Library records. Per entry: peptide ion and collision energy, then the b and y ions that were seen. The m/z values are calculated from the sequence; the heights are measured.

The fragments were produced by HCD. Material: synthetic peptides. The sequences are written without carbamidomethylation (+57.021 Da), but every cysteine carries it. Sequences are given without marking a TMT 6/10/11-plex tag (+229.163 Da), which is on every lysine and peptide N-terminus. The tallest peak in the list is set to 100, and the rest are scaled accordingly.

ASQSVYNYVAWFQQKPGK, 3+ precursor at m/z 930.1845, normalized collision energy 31
[530.3500, 100] y3+
[376.2757, 98] y1+
[1130.1018, 74] b15++
[702.3984, 41] b5+
[1312.6735, 36] b10+
[645.9003, 32] y7++
[1143.7250, 32] y6+
[865.4617, 29] b6+
[572.3661, 28] y6++
[1241.6364, 27] b9+
[774.4586, 26] y9++
[979.5046, 25] b7+
[301.2073, 24] b1+
[1142.5680, 20] b8+
[738.9400, 19] y8++
[1044.0775, 19] y13++
[508.3369, 16] y5++
[388.2393, 11] b2+

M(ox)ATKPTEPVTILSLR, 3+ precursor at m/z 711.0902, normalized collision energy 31
[898.5720, 100] y8+
[617.3493, 87] b7++
[1225.7151, 67] y11+
[878.0325, 59] y14++
[453.7778, 55] b4++
[175.1190, 51] y1+
[791.9901, 45] y12++
[765.9337, 27] b10++
[879.0178, 24] b12++
[842.5140, 23] y13++
[822.4758, 22] b11++
[702.4509, 19] y6+
[715.4099, 18] b9++
[1027.6146, 18] y9+
[922.5338, 15] b13++
[377.2056, 13] b1+
[552.8280, 12] b6++
[979.0759, 10] b14++
[488.3191, 9] y4+
[801.5193, 7] y7+
[906.5483, 6] b4+
[1128.6624, 6] y10+
[601.4032, 5] y5+
[665.8757, 5] b8++
[288.2030, 4] y2+
[448.2427, 4] b2+
[449.7896, 4] y8++
[549.2904, 4] b3+
[1233.6913, 3] b7+
[301.2052, 2] y5++

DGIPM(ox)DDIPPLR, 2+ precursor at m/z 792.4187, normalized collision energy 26
[595.3926, 100] y5+
[515.3027, 64] b3+
[989.4447, 48] b7+
[1069.5347, 30] y9+
[482.3085, 29] y4+
[710.4196, 25] y6+
[345.1971, 24] b1+
[1102.5288, 18] b8+
[874.4178, 15] b6+
[175.1190, 11] y1+
[1239.6401, 11] y11+
[402.2186, 10] b2+
[1409.7184, 4] b11+
[535.2710, 3] y9++
[385.2558, 2] y3+
[825.4465, 2] y7+

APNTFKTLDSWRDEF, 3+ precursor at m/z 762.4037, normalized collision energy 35
[723.9215, 100] b9++
[301.2073, 93] b1+
[839.3682, 80] y6+
[993.0020, 65] y14++
[559.3422, 29] b6++
[767.4375, 24] b10++
[609.8660, 18] b7++
[666.4080, 15] b8++
[763.3961, 13] y10++
[954.3952, 10] y7+
[1168.5270, 10] y9+
[613.3507, 9] b4+
[860.4772, 9] b11++
[512.3030, 8] b3+
[166.0863, 7] y1+
[760.4191, 7] b5+
[836.9302, 7] y11++
[887.4541, 5] y12++
[1067.4792, 5] y8+
[566.2569, 4] y4+
[752.3362, 4] y5+
[944.4756, 3] y13++
[398.2601, 2] b2+

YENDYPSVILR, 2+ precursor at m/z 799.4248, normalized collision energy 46
[751.3460, 100] b4+
[175.1190, 59] y1+
[847.5036, 24] y7+
[393.2336, 23] b1+
[522.2761, 19] b2+
[914.4093, 19] b5+
[636.3190, 13] b3+
[684.4403, 10] y6+
[288.2030, 9] y2+
[401.2871, 5] y3+
[1098.4941, 4] b7+
[500.3555, 3] y4+
[587.3875, 3] y5+
[1011.4621, 3] b6+
[1076.5735, 1] y9+

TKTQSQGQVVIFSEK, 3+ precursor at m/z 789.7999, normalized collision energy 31
[758.4484, 100] b10++
[708.9142, 88] b9++
[659.3800, 80] b8++
[739.4188, 59] y4+
[852.5028, 48] y5+
[814.9904, 41] b11++
[951.5712, 36] y6+
[592.3503, 31] y3+
[376.2757, 24] y1+
[1050.6396, 14] y7+
[566.8400, 13] b6++
[505.3183, 11] y2+
[595.3507, 9] b7++
[888.5247, 9] b12++
[459.2946, 5] b4++
[1235.7197, 5] y9+
[502.8107, 4] b5++
[932.0406, 4] b13++
[1317.7527, 4] b8+
[1416.8210, 4] b9+
[996.5620, 3] b14++
[1019.0909, 3] y14++
[1132.6726, 3] b6+
[1178.6982, 3] y8+
[331.2179, 2] b1+
[917.5820, 2] b4+
[1189.6941, 2] b7+
[1450.8103, 2] y11+
[1515.8895, 2] b10+
[344.7415, 1] b2++
[370.2130, 1] y4++
[395.2654, 1] b3++
[688.4758, 1] b2+
[1363.7783, 1] y10+

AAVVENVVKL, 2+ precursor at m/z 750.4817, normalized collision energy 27
[684.9344, 100] b9++
[471.3128, 48] b3+
[489.3598, 33] y2+
[372.2444, 31] b2+
[301.2073, 26] b1+
[570.3813, 25] b4+
[1029.6505, 25] y7+
[699.4238, 24] b5+
[588.4282, 22] y3+
[930.5822, 21] y6+
[801.5396, 20] y5+
[912.5352, 15] b7+
[1011.6036, 13] b8+
[1199.7561, 12] y9+
[813.4668, 11] b6+
[1128.7190, 9] y8+
[687.4966, 8] y4+

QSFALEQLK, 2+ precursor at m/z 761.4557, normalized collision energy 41
[663.3663, 100] b4+
[376.2757, 89] y1+
[358.2288, 77] b1+
[592.3292, 62] b3+
[445.2608, 59] b2+
[905.4930, 53] b6+
[776.4504, 51] b5+
[617.4184, 43] y3+
[489.3598, 42] y2+
[1033.5516, 41] b7+
[746.4610, 39] y4+
[1164.6826, 31] y8+
[859.5450, 27] y5+
[930.5822, 25] y6+
[1146.6356, 14] b8+
[1077.6505, 12] y7+